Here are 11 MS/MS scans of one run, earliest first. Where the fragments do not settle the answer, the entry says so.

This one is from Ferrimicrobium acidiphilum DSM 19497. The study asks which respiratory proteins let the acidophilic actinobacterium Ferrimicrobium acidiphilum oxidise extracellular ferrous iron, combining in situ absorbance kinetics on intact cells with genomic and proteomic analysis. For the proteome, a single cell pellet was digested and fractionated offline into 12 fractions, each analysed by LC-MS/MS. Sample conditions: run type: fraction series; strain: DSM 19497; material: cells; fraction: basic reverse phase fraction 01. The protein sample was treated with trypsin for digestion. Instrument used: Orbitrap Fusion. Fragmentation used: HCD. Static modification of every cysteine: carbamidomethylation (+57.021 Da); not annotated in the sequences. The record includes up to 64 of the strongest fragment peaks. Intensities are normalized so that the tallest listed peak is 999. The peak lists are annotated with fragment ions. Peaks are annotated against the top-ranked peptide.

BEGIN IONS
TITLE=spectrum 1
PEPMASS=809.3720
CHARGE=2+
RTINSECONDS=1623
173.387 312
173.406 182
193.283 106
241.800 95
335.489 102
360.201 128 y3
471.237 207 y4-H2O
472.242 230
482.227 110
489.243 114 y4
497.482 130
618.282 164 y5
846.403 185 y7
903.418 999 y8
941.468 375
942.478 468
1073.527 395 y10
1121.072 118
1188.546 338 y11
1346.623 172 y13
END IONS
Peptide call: GDVGTDGLGLDEEGQR
Estimated confidence: 99%
Calculated mass: 1616.7278 Da
Precursor error: +1.0 ppm
Matched intensity: 55%
Bond coverage: 8 of 15
Protein's organism: Ferrimicrobium acidiphilum

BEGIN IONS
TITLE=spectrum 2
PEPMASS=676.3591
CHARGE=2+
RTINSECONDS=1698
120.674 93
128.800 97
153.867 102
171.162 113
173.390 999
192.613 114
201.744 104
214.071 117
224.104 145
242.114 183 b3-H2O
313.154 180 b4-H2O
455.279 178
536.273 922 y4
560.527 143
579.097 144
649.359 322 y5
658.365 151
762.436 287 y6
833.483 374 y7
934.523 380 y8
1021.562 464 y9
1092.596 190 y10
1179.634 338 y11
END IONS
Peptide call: ATSASTALLPEYK
Estimated confidence: 99%
Calculated mass: 1350.7031 Da
Precursor error: +0.4 ppm
Matched intensity: 59%
Bond coverage: 8 of 12
Protein's organism: Ferrimicrobium acidiphilum

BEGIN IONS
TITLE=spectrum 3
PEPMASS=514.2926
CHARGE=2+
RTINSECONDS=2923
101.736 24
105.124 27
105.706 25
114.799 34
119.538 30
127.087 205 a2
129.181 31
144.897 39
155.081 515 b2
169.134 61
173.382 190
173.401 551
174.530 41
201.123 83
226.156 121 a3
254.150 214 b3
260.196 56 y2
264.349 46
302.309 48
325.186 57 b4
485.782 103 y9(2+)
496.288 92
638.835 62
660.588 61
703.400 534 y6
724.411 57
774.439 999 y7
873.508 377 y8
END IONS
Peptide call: GPVASQEVIK
Estimated confidence: 99%
Calculated mass: 1026.5710 Da
Precursor error: -0.3 ppm
Matched intensity: 68%
Bond coverage: 5 of 9
Protein's organism: Ferrimicrobium acidiphilum

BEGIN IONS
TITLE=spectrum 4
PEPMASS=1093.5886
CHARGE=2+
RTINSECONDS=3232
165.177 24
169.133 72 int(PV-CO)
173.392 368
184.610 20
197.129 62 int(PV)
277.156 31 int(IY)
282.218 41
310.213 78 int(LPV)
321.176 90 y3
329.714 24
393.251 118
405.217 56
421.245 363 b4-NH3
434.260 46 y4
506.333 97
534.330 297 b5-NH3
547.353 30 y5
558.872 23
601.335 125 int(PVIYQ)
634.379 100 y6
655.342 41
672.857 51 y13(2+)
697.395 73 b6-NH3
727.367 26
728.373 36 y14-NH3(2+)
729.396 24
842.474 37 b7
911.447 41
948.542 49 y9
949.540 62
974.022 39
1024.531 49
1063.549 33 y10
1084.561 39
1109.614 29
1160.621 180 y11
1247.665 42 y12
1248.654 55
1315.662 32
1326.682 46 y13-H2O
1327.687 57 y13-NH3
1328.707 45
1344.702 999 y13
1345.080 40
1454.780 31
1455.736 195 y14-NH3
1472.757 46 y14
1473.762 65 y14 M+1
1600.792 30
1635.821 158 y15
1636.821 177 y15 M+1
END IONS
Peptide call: QLPVIYQPSPDNSISLISSK
Estimated confidence: 99%
Calculated mass: 2185.1630 Da
Precursor error: -0.2 ppm
Matched intensity: 72%
Bond coverage: 11 of 19
Protein's organism: Ferrimicrobium acidiphilum

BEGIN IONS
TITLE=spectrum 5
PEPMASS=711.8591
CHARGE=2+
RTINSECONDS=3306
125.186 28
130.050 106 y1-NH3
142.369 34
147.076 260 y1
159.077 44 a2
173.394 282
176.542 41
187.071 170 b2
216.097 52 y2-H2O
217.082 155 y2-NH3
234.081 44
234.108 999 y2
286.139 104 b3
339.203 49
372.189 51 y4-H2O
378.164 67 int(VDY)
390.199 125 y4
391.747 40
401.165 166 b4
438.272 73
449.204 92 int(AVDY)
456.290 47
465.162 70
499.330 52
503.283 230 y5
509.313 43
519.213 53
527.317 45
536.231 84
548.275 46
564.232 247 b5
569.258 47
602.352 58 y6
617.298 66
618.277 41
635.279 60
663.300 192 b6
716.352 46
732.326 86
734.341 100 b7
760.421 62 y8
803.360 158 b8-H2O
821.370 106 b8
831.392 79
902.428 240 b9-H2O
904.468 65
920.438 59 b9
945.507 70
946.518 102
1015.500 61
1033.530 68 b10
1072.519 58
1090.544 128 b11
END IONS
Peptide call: DAVDYVASVLGVSQ
Estimated confidence: 99%
Calculated mass: 1421.7038 Da
Precursor error: -0.1 ppm
Matched intensity: 69%
Bond coverage: 12 of 13
Protein's organism: Ferrimicrobium acidiphilum

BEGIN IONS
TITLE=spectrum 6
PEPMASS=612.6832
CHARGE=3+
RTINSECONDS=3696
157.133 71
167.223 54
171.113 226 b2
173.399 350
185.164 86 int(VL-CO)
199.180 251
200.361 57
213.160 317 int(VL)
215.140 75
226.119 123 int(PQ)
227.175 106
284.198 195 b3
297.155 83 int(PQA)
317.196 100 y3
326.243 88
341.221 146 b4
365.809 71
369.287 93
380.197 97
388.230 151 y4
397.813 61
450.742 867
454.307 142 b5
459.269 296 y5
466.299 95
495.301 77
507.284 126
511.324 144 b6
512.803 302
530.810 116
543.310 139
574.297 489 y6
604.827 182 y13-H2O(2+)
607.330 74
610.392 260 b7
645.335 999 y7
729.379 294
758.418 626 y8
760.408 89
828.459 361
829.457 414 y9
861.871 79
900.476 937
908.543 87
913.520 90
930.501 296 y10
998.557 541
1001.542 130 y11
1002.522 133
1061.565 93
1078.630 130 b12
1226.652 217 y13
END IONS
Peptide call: AVLGLGVPQATAIADAAAAR
Estimated confidence: 99%
Calculated mass: 1835.0265 Da
Precursor error: +0.7 ppm
Matched intensity: 49%
Bond coverage: 15 of 19
Protein's organism: Ferrimicrobium acidiphilum

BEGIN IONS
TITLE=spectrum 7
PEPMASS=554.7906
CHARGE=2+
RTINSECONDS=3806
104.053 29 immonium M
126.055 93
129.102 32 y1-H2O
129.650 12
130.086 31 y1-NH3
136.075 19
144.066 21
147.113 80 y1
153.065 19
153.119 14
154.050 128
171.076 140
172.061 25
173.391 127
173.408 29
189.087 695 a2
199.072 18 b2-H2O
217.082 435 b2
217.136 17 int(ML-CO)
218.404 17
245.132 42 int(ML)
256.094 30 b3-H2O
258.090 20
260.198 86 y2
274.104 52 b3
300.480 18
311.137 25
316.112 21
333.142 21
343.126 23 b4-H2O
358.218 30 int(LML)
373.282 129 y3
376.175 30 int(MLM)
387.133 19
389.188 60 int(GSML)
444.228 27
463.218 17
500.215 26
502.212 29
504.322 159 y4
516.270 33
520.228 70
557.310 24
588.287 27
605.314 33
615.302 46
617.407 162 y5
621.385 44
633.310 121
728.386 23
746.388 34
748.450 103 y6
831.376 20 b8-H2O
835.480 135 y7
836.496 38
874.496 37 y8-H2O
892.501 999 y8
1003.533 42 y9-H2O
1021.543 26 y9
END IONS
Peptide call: SEGSMLMLLK
Estimated confidence: 99%
Calculated mass: 1107.5668 Da
Precursor error: -0.1 ppm
Matched intensity: 72%
Bond coverage: 9 of 9

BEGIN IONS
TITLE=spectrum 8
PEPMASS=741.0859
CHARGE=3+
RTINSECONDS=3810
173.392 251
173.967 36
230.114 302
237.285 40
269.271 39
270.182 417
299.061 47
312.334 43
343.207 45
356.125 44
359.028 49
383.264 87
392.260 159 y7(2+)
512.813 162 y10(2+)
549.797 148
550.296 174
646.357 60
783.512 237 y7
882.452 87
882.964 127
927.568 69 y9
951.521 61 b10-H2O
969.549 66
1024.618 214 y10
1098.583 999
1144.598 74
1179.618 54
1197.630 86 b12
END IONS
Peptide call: ALGTPVTIESIDPGSPISVVIR
Estimated confidence: 60%

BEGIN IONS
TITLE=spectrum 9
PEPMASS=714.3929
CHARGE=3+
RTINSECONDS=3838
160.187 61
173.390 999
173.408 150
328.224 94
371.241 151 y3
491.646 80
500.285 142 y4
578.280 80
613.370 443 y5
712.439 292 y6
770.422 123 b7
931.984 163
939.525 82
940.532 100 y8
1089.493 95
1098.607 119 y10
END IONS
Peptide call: LGCVNLISSVGTDLVIEPVR
Estimated confidence: 90%
Calculated mass: 2140.1562 Da
Precursor error: +0.3 ppm
Matched intensity: 43%
Bond coverage: 7 of 19
Protein's organism: Ferrimicrobium acidiphilum

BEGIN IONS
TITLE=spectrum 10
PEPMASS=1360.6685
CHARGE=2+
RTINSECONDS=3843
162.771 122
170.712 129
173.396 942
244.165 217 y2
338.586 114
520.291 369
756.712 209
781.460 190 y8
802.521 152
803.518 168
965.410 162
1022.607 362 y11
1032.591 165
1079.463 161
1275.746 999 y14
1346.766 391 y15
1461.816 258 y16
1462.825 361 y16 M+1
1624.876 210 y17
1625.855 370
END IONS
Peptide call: LIDDMFETMYDAPGVGLAGPQVGVPK
Estimated confidence: 90%
Calculated mass: 2719.3237 Da
Precursor error: -0.5 ppm
Matched intensity: 49%
Bond coverage: 7 of 25
Protein's organism: Ferrimicrobium acidiphilum

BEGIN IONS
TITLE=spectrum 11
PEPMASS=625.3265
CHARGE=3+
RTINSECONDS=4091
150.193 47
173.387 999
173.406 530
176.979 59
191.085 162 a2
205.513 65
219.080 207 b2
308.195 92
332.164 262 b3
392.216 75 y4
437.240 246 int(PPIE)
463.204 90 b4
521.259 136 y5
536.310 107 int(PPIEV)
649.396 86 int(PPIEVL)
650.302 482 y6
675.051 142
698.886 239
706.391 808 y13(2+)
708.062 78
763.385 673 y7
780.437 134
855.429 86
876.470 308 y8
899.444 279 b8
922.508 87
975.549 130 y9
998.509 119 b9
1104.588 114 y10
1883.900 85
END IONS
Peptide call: SMLMPPIEVLLEETGSK
Estimated confidence: 99%
Calculated mass: 1872.9577 Da
Precursor error: -0.0 ppm
Matched intensity: 62%
Bond coverage: 10 of 16
Protein's organism: Ferrimicrobium acidiphilum